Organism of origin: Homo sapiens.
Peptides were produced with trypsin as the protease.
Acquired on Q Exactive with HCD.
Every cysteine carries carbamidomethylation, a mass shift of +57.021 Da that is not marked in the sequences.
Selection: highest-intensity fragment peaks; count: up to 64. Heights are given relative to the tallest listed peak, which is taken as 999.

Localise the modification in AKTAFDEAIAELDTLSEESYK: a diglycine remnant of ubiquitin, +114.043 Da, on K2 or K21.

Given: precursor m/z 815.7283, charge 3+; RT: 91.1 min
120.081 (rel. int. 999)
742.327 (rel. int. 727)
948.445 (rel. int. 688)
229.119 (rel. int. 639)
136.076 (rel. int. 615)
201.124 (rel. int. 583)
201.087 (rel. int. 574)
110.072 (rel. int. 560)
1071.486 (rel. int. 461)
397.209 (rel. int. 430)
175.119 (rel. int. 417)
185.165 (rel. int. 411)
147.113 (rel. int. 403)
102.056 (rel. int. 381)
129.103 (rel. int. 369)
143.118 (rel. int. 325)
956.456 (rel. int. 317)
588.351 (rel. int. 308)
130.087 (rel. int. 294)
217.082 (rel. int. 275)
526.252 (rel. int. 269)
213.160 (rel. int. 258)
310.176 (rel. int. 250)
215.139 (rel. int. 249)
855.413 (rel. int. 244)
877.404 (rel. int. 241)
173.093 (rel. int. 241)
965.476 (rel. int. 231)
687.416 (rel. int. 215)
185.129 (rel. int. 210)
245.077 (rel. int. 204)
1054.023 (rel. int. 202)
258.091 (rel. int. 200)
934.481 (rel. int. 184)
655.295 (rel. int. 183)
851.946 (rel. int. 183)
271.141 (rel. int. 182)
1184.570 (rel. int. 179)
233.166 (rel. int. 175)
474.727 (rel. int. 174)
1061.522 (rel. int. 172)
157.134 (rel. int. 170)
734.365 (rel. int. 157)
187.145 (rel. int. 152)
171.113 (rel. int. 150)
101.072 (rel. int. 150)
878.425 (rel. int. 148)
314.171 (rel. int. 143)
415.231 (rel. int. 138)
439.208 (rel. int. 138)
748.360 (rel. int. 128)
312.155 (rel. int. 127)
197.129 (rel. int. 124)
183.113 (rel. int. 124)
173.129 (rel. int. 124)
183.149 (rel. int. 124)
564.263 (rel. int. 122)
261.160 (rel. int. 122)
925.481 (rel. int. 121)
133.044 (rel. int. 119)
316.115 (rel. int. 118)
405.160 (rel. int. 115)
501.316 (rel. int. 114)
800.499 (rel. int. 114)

y6 at 742.327, b8 at 948.445 and y9 at 1071.486 can be explained by K2 but not by K21. K2 carries the modification: AK(+114.04)TAFDEAIAELDTLSEESYK.

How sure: 0.99
Peak assignments: 102.056 -> immonium E | 120.081 -> immonium F | 129.103 -> y1-H2O | 130.087 -> y1-NH3 | 136.076 -> immonium Y | 147.113 -> y1 | 157.134 -> internal AI-CO | 173.093 -> internal TA | 173.129 -> internal LS-CO | 183.113 -> internal LS-H2O | 185.129 -> internal AI | 187.145 -> internal TL-CO | 197.129 -> internal TL-H2O | 201.087 -> internal EA | 201.124 -> internal LS | 215.139 -> internal TL | 217.082 -> internal DT | 229.119 -> internal LD | 245.077 -> internal DE | 310.176 -> y2 | 314.171 -> internal EAI | 316.115 -> internal DEA | 397.209 -> y3 | 415.231 -> b3 | 439.208 -> b7 2+ | 474.727 -> b8 2+ | 526.252 -> y4 | 655.295 -> y5 | 742.327 -> y6 | 748.360 -> b6 | 855.413 -> y7 | 877.404 -> b7 | 948.445 -> b8 | 956.456 -> y8 | 1061.522 -> b9 | 1071.486 -> y9 | 1184.570 -> y10